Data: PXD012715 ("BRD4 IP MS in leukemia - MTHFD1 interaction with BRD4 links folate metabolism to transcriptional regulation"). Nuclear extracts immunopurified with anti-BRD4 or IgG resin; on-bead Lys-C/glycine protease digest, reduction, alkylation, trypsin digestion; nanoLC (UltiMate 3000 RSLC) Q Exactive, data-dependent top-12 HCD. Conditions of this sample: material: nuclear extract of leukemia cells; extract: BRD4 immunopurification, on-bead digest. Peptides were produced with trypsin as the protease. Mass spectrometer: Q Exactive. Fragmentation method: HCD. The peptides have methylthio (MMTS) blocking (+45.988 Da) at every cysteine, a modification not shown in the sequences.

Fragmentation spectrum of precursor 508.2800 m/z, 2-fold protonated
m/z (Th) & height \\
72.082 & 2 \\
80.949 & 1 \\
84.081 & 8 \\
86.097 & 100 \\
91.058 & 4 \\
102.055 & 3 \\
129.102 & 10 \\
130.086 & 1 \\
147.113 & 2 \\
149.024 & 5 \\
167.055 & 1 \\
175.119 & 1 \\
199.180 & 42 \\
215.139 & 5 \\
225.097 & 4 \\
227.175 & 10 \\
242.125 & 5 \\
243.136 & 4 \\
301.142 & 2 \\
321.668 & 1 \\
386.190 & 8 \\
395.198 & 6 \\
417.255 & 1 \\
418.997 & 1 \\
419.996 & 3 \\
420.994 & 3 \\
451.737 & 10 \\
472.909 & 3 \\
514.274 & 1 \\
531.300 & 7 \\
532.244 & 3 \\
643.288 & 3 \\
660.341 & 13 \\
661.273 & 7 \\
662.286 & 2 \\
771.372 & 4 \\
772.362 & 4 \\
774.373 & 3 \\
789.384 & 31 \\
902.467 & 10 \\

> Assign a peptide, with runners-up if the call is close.
ILEENNRK
Chance of being right: 99%

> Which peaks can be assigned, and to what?
  84.08 K-17 immonium
  86.10 L/I immonium
  102.06 E immonium
  129.10 y1-18
  130.09 y1-17
  147.11 y1
  199.18 a2
  215.14 LE-28 internal
  227.18 b2
  243.14 LE internal
  321.67 y5-18^2
  386.19 y6-18^2
  395.20 y6^2
  417.26 y3
  451.74 y7^2
  514.27 y4-17
  531.30 y4
  660.34 y5
  771.37 y6-18
  772.36 y6-17
  789.38 y6
  902.47 y7

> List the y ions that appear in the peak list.
y1, y3, y4, y5, y6 and y7.

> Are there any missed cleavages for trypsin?
1 missed, following R7.

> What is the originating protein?
Arginine and glutamate-rich protein 1 (ARGLU1, Q9NWB6), residues 204 to 211.